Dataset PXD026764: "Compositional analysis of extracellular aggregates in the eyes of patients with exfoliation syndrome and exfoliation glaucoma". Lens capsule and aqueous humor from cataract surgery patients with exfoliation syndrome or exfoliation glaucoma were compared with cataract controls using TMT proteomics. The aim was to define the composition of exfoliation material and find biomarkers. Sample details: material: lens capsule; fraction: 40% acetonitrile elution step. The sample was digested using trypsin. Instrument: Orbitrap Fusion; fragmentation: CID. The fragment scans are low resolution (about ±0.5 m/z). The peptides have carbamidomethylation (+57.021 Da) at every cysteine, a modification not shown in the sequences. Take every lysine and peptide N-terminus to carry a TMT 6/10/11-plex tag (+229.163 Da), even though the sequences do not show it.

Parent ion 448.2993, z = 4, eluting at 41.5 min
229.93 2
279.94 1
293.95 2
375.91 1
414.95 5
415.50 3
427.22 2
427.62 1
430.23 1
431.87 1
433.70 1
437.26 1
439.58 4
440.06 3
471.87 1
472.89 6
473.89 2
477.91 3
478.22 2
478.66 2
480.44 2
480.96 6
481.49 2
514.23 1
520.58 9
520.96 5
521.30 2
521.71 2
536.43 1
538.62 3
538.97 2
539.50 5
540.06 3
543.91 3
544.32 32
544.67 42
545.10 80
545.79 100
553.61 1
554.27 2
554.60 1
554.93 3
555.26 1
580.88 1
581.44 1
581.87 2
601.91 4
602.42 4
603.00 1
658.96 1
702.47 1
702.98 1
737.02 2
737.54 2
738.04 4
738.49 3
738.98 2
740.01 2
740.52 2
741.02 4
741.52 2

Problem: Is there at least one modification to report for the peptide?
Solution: None.

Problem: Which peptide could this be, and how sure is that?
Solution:
* KLEMKPK [0.90]

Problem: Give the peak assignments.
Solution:
b4++ 480.96
y5++ 545.79
y6++ 602.42

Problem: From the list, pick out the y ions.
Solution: y5 and y6.